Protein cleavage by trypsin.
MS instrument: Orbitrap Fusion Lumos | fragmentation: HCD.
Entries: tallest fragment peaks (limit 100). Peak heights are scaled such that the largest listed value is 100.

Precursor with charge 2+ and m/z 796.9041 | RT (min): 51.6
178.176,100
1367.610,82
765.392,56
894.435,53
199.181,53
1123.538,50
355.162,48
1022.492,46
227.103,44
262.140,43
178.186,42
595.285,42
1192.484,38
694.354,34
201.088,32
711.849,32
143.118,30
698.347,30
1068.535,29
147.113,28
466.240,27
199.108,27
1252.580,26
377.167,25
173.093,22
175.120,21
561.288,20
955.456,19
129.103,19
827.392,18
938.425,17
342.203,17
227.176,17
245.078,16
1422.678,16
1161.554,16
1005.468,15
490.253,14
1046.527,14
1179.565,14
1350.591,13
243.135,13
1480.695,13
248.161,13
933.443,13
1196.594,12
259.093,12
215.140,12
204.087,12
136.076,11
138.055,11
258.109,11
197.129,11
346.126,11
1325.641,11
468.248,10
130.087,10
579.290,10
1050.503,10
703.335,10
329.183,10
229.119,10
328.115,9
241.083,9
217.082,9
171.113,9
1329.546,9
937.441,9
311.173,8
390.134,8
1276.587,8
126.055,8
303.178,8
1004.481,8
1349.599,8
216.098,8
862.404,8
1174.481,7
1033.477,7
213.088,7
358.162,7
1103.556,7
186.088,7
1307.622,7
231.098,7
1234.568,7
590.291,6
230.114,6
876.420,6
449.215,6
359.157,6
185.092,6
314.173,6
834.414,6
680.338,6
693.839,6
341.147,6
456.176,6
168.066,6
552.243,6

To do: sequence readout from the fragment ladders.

The 2+ precursor ion, m/z 796.9041, has neutral mass 1591.794 Da.

y series, C-terminal residue first, counted from water plus a proton (19.018):
y1 147.113: +128.095 = K
y2 262.140: +115.027 = D
y3 377.167: +115.027 = D
y4 490.253: +113.086 = L/I
y5 561.288: +71.035 = A
y6 698.347: +137.059 = H
y7 827.392: +129.045 = E
y8 955.456: +128.064 = Q
y9 1068.535: +113.079 = L/I
y10 1196.594: +128.059 = Q
y11 1325.641: +129.047 = E
y12 1422.678: +97.037 = P
Step from the last y ion to MH+: 170.12 = possibly A + V, or G + L/I

b fragments, read from the N-terminus, starting with one proton (1.007):
b2 171.113: +170.106 = possibly A + V, or G + L/I
b? 1103.556: +932.443 = a gap, left open

What the steps support is <gap 170.106>PEQLQEHALDDK; they leave the rest open. Any L could be I.

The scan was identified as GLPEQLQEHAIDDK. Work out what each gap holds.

GL weighs 170.106, for the gap of 170.106.
Whole peptide: calculated 1591.784 Da, measured 1591.794.

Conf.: very high
Fragment ions:
129.103 → y1-H2O
130.087 → y1-NH3
143.118 → a2
147.113 → y1
171.113 → b2
262.140 → y2
355.162 → int PEQ
359.157 → y3-H2O
377.167 → y3
468.248 → int LPEQ
490.253 → y4
561.288 → y5
590.291 → y10-NH3²⁺
680.338 → y6-H2O
698.347 → y6
703.335 → y12-NH3²⁺
711.849 → y12²⁺
827.392 → y7
937.441 → y8-H2O
938.425 → y8-NH3
955.456 → y8
1068.535 → y9
1103.556 → b10
1179.565 → y10-NH3
1196.594 → y10
1307.622 → y11-H2O
1325.641 → y11
1422.678 → y12